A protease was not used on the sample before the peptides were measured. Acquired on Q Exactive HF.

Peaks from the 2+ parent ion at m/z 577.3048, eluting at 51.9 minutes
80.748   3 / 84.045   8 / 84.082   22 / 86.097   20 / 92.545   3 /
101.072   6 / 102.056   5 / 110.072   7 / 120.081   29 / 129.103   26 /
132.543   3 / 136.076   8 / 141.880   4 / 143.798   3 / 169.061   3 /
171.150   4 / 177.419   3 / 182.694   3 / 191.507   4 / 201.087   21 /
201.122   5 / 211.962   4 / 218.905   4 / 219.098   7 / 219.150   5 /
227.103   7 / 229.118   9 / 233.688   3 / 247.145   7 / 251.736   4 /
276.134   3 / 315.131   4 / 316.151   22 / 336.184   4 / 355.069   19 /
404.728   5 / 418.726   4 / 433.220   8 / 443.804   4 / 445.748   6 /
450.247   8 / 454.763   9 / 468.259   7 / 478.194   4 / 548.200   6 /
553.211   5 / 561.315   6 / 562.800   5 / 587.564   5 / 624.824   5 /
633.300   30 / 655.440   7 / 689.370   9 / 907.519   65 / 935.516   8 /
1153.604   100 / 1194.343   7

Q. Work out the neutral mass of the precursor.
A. It is 1152.595 Da, since (m/z − 1.00728) × 2 gives that value.

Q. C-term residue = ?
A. Alanine, i.e. A.

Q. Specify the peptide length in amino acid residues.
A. It contains 9 residues.

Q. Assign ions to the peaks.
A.
- y2, 219.098
- b3, 433.220
- b4, 561.315
- b5, 689.370
- b6^2+, 418.726
- b7, 935.516
- b7^2+, 468.259
- y2-18, 201.087
- b5-18^2+, 336.184
- a7, 907.519
- p, 1153.604
- immonium E-18, 84.045
- immonium K-17, 84.082
- immonium Q, 101.072
- immonium E, 102.056
- immonium F, 120.081

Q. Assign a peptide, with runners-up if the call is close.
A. {"REFKQFVEA": 0.98}

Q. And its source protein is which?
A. NEDD4-binding protein 1 (N4BP1, O75113), residues 158 to 166.

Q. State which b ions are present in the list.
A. b3, b4, b5, b6 and b7.

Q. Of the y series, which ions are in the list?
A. y2.

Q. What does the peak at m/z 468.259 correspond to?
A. The peak at m/z 468.259 belongs to b7^2+, i.e. the first 7 residues (REFKQFV), charge 2+.